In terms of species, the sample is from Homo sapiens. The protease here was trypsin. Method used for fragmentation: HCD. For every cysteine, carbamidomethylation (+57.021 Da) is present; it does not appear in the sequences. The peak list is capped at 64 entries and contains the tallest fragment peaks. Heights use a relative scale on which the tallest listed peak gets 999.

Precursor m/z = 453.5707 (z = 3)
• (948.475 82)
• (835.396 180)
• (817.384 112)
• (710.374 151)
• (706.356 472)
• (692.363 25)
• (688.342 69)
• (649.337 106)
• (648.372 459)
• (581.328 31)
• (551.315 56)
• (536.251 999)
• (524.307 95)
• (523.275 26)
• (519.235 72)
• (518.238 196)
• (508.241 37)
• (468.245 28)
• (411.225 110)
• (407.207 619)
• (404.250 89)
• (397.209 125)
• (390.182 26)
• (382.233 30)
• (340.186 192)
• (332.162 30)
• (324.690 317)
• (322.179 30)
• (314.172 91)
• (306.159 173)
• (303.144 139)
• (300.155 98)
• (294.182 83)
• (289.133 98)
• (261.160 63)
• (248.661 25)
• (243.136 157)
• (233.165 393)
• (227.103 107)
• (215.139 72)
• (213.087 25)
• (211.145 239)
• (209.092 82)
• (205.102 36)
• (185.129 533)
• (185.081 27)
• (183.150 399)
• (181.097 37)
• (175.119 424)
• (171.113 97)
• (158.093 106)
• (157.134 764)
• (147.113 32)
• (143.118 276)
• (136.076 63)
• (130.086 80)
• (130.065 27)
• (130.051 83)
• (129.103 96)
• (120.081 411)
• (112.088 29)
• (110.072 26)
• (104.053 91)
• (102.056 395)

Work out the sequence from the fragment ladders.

The neutral mass calculated from the precursor m/z 453.5707 and charge 3+ is 1357.690 Da.

y series, read from the C-terminus, starting from water plus a proton (19.018):
y1 175.119: +156.101 = R
y2 306.159: +131.040 = M
y3 407.207: +101.048 = T
y4 536.251: +129.044 = E
y5 649.337: +113.086 = L/I
y6 706.356: +57.019 = G
y7 835.396: +129.040 = E
y8 948.475: +113.079 = L/I
Last y ion to MH+: 410.22 = an unresolved gap

The b ladder begins at 1.007 (a proton) and is read from the N-terminus:
b2 185.129: +184.122 = a gap that fits A + L/I (order open)
b3 314.172: +129.043 = E
b4 411.225: +97.053 = P
b5 524.307: +113.082 = L/I
b? 710.374: +186.067 = a gap that fits W, or A + D, or E + G (order open)

That gives <gap 184.122>EPLEGLETMR; these steps do not settle the rest. Each L may be isoleucine.

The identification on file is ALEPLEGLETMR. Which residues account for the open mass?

The gap of 184.122 is AL, calculated 184.121.
Total: 1357.691 Da calculated, 1357.690 Da from the precursor.

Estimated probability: 0.99
Peak identities:
- 175.119: y1
- 306.159: y2
- 407.207: y3
- 536.251: y4
- 649.337: y5
- 706.356: y6
- 835.396: y7
- 948.475: y8
- 523.275: y9++
- 185.129: b2
- 314.172: b3
- 411.225: b4
- 524.307: b5
- 710.374: b7
- 158.093: y1-NH3
- 289.133: y2-NH3
- 390.182: y3-NH3
- 518.238: y4-H2O
- 688.342: y6-H2O
- 817.384: y7-H2O
- 692.363: b7-H2O
- 157.134: a2
- 143.118: internal GL-CO
- 171.113: internal GL
- 183.150: internal PL-CO
- 209.092: internal EP-H2O
- 211.145: internal PL
- 215.139: internal LE-CO
- 227.103: internal EP
- 243.136: internal LE
- 300.155: internal LEG
- 322.179: internal LEP-H2O
- 340.186: internal LEP
- 397.209: internal PLEG
- 102.056: imm. E
- 104.053: imm. M
- 112.088: imm. R-NH3